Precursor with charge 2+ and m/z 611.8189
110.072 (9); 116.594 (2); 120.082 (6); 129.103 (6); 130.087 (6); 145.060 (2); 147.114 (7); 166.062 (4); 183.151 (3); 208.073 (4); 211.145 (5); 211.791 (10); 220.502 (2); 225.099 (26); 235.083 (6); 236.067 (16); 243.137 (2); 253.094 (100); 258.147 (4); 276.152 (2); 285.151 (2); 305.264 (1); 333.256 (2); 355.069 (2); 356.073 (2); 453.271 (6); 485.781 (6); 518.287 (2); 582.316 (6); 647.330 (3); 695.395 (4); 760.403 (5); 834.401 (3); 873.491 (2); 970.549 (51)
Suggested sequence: DHPLIEELEK (99%)
Theoretical neutral mass: 1221.6241 Da; Error: -0.7 ppm; Matched intensity: 83%; Bonds covered: 8 of 9; Species: Bacillus subtilis; Order not fixed by the main ion series: D1-H2
Annotated peaks: 110.072 H immonium; 129.103 y1-H2O; 130.087 y1-NH3; 147.114 y1; 183.151 int PL-CO; 211.145 int PL; 225.099 a2; 235.083 b2-H2O; 243.137 int IE; 253.094 b2; 258.147 y2-H2O; 276.152 y2; 453.271 int PLIE; 485.781 y8²⁺; 518.287 y4; 582.316 int PLIEE; 647.330 y5; 695.395 int PLIEEL; 760.403 y6; 834.401 b7; 873.491 y7; 970.549 y8

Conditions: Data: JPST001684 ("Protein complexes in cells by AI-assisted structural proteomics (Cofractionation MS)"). This sample is of Bacillus subtilis subsp. subtilis str. 168 origin. Conditions of this sample: strain: 168. Protein cleavage by trypsin. Instrument used: Q Exactive.